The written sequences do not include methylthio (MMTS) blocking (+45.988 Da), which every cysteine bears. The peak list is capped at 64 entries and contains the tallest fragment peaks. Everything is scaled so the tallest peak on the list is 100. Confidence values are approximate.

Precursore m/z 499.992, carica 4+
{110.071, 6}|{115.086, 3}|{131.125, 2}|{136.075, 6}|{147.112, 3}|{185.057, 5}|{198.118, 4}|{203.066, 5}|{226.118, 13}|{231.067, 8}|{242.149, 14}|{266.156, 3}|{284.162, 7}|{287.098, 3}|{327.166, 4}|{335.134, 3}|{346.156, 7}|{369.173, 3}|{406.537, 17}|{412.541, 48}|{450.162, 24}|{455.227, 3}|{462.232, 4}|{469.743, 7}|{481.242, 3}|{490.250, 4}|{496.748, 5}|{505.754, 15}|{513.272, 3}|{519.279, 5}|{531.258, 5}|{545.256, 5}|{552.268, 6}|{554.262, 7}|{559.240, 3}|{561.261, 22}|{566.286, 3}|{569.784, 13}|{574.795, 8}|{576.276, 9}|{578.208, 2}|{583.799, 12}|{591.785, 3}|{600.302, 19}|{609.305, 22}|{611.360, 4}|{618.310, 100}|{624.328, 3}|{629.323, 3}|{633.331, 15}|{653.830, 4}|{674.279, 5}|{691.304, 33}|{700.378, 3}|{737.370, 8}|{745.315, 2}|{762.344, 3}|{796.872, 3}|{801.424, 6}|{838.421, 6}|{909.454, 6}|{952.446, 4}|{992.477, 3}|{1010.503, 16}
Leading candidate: IQYGNDAPQTATHSTQHK
Assignment confidence: 0.99
Modified residues: none | Bonds covered: 14 of 17 | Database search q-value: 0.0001 | Cleavage: one end was not made by the enzyme | Order not fixed by the main ion series: I1-Q2, T15-H17
Assigned peaks: Imm-H (110.07) | Imm-Y (136.08) | y(1) (147.11) | internal PQ (226.12) | b(2) (242.15) | internal GND (287.10) | internal PQT (327.17) | internal YGN (335.13) | y(11) 3+ (412.54) | internal YGND (450.16) | y(8) 2+ (455.23) | b(4) (462.23) | y(9)-H2O 2+ (496.75) | y(9) 2+ (505.75) | y(4) (513.27) | y(10)-NH3 2+ (561.26) | y(10) 2+ (569.78) | b(5) (576.28) | y(5) (600.30) | y(11)-H2O 2+ (609.31) | y(11) 2+ (618.31) | y(12) 2+ (653.83) | b(6)-NH3 (674.28) | b(6) (691.30) | y(6) (737.37) | b(7)-NH3 (745.32) | b(7) (762.34) | y(15) 2+ (796.87) | y(7) (838.42) | y(8) (909.45) | y(9)-H2O (992.48) | y(9) (1010.50)

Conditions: Digestion: trypsin. The data come from LTQ Orbitrap Elite.